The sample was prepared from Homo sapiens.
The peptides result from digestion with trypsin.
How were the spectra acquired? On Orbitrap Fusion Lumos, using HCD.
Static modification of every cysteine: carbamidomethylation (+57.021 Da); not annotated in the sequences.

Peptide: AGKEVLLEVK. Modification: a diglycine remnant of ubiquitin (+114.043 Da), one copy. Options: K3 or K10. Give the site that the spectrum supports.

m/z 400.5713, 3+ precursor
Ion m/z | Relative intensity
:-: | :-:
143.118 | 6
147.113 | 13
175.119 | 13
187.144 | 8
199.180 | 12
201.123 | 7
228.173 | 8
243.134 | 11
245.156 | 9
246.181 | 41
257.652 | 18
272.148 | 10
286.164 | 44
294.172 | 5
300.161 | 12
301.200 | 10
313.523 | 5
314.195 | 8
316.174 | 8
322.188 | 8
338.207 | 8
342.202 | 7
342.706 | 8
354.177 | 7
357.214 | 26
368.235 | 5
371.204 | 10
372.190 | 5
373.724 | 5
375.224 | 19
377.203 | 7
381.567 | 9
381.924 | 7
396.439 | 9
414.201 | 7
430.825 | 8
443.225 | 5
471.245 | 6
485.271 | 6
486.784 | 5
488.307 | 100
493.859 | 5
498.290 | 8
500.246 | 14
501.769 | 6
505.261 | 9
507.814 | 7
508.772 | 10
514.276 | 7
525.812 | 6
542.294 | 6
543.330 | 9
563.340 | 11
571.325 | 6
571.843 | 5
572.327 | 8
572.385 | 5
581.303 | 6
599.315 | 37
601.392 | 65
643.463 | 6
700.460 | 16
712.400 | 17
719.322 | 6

Result: site K3, AGK[GG]EVLLEVK. Compatible with y(2) at 246.181, y(4) at 488.307 and y(5) at 601.392: K3. Not compatible: K10.

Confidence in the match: high, 99%
Peak assignments: y(1) = 147.113, int. LE = 243.134, y(2) = 246.181, b(5)^2+ = 300.161, y(5)^2+ = 301.200, int. EVL = 342.202, b(3)-NH3 = 354.177, y(3)-H2O = 357.214, b(3) = 371.204, int. K[GG]E = 372.190, y(3) = 375.224, y(4) = 488.307, b(4) = 500.246, b(5)-H2O = 581.303, b(5) = 599.315, y(5) = 601.392, y(6) = 700.460, b(6) = 712.400